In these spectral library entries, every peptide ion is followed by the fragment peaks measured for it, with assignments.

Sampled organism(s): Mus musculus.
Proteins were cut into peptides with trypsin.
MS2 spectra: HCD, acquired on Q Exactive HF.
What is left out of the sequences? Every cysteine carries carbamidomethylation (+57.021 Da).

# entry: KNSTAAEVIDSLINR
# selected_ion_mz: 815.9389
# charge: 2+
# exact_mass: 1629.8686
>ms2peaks
m/z 129.10 intensité 100 | m/z 120.08 intensité 70 | m/z 602.36 intensité 59 y5 | m/z 175.12 intensité 51 y1 | m/z 1129.62 intensité 50 y10 | m/z 136.08 intensité 47
m/z 1388.72 intensité 37 y13 | m/z 1200.66 intensité 33 y11 | m/z 147.11 intensité 32 | m/z 1058.58 intensité 31 y9 | m/z 830.47 intensité 28 y7 | m/z 159.09 intensité 28
m/z 929.55 intensité 26 y8 | m/z 185.16 intensité 25 | m/z 130.09 intensité 25 | m/z 226.12 intensité 24 b2-NH3 | m/z 1301.70 intensité 22 y12 | m/z 717.39 intensité 22 y6
m/z 1502.77 intensité 21 y14 | m/z 242.15 intensité 21 | m/z 993.51 intensité 21 | m/z 155.08 intensité 19 | m/z 199.18 intensité 18 | m/z 213.16 intensité 18
m/z 131.12 intensité 16 | m/z 807.43 intensité 16 precursor-NH3^2 | m/z 227.10 intensité 16 | m/z 243.14 intensité 16 b2 | m/z 209.09 intensité 14 | m/z 1130.61 intensité 14
m/z 197.13 intensité 13 | m/z 173.13 intensité 13 | m/z 201.12 intensité 12 | m/z 215.14 intensité 12 | m/z 652.30 intensité 12 | m/z 158.09 intensité 11 y1-NH3
m/z 171.11 intensité 11 | m/z 183.15 intensité 11 | m/z 143.12 intensité 10 | m/z 385.26 intensité 10 | m/z 199.11 intensité 10 | m/z 130.06 intensité 7
m/z 173.09 intensité 7 | m/z 185.13 intensité 7 | m/z 155.12 intensité 7 | m/z 183.11 intensité 7 | m/z 244.16 intensité 6 | m/z 254.15 intensité 6
m/z 129.07 intensité 6 | m/z 223.20 intensité 6 | m/z 169.10 intensité 6 | m/z 376.26 intensité 6 | m/z 202.08 intensité 6 | m/z 186.09 intensité 6
m/z 213.09 intensité 6 | m/z 225.12 intensité 6 | m/z 773.42 intensité 5 | m/z 912.56 intensité 5 | m/z 145.10 intensité 5 | m/z 702.35 intensité 5
m/z 212.10 intensité 5 | m/z 228.13 intensité 5 | m/z 187.14 intensité 5 | m/z 229.12 intensité 5
$$$$
Certainty: 99%

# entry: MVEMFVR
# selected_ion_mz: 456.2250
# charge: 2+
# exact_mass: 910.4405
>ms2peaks
m/z 203.12 intensité 100 a2 | m/z 681.34 intensité 88 y5 | m/z 158.10 intensité 62 | m/z 175.12 intensité 35 y1 | m/z 552.29 intensité 33 y4 | m/z 780.40 intensité 28 y6
m/z 120.08 intensité 27 Imm-F | m/z 129.10 intensité 20 | m/z 231.12 intensité 14 b2 | m/z 257.16 intensité 11 y2-NH3 | m/z 663.32 intensité 11 y5-H2O | m/z 421.25 intensité 11 y3
m/z 261.09 intensité 11 internal EM | m/z 843.36 intensité 10 | m/z 404.23 intensité 9 y3-NH3 | m/z 219.15 intensité 8 internal FV-CO | m/z 201.12 intensité 8 internal VE-CO | m/z 229.12 intensité 7 internal VE
m/z 408.16 intensité 7 internal EMF | m/z 233.09 intensité 6 internal EM-CO | m/z 199.18 intensité 6 | m/z 360.16 intensité 6 b3 | m/z 274.19 intensité 6 y2 | m/z 173.13 intensité 6
m/z 136.08 intensité 6 | m/z 390.15 intensité 5 internal EMF-H2O | m/z 247.14 intensité 5 internal FV | m/z 587.29 intensité 5 | m/z 664.32 intensité 5 | m/z 185.16 intensité 5
m/z 279.12 intensité 4 internal MF | m/z 147.11 intensité 4 | m/z 167.08 intensité 4 | m/z 130.09 intensité 4 | m/z 251.12 intensité 4 internal MF-CO | m/z 185.09 intensité 4
m/z 143.12 intensité 4 | m/z 155.12 intensité 3 | m/z 728.33 intensité 3 | m/z 790.39 intensité 3 | m/z 142.10 intensité 3 | m/z 304.98 intensité 3
m/z 535.27 intensité 2 y4-NH3 | m/z 545.34 intensité 2 | m/z 205.12 intensité 2 | m/z 362.15 intensité 2 | m/z 599.30 intensité 2 | m/z 233.16 intensité 2
m/z 127.09 intensité 2 | m/z 507.23 intensité 1 | m/z 486.23 intensité 1 | m/z 197.13 intensité 1 | m/z 130.06 intensité 1 | m/z 244.13 intensité 1
m/z 578.30 intensité 1 | m/z 211.14 intensité 1 | m/z 183.11 intensité 1 | m/z 452.22 intensité 1 | m/z 237.12 intensité 1 | m/z 226.12 intensité 1
$$$$
Certainty: 99%